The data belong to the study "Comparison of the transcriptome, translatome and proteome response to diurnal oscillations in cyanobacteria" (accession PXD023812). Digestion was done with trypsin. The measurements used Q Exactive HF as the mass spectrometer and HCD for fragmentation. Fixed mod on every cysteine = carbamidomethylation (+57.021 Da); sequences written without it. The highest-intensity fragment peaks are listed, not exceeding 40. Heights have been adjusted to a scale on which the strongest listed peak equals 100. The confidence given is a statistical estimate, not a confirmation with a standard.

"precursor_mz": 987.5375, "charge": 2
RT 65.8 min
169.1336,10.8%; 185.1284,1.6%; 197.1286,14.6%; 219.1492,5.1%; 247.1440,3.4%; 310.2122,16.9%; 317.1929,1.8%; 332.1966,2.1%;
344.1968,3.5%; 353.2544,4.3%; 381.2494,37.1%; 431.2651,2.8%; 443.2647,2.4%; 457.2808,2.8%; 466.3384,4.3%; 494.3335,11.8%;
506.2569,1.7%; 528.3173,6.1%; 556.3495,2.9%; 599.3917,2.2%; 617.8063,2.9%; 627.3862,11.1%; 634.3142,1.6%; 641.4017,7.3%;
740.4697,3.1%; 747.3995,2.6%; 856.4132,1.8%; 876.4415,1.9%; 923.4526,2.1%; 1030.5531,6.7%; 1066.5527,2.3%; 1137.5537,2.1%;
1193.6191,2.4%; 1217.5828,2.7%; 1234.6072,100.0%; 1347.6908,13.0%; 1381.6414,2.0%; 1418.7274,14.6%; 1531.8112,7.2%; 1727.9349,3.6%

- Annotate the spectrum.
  {"internal VP-CO": 169.1336, "internal LA": 185.1284, "internal VP": 197.1286, "a2": 219.1492, "b2": 247.1440, "internal PVL": 310.2122, "y3": 317.1929, "b3": 344.1968, "internal PVLA": 381.2494, "b4": 443.2647, "internal PVLAI": 494.3335, "b5": 556.3495, "a6": 599.3917, "y11++": 617.8063, "b6": 627.3862, "y6": 634.3142, "b7": 740.4697, "y7": 747.3995, "y8": 876.4415, "y10": 1137.5537, "y11-NH3": 1217.5828, "y11": 1234.6072, "y12": 1347.6908, "y13": 1418.7274, "y14": 1531.8112, "y16": 1727.9349}

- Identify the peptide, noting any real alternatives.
  1. FVPVLAIPNFELSTEAAR, confident

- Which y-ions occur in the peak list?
  y3, y6, y7, y8, y10, y11, y12, y13, y14 and y16.

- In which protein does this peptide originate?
  Homoserine kinase (thrB, P73646), residues 166 to 183.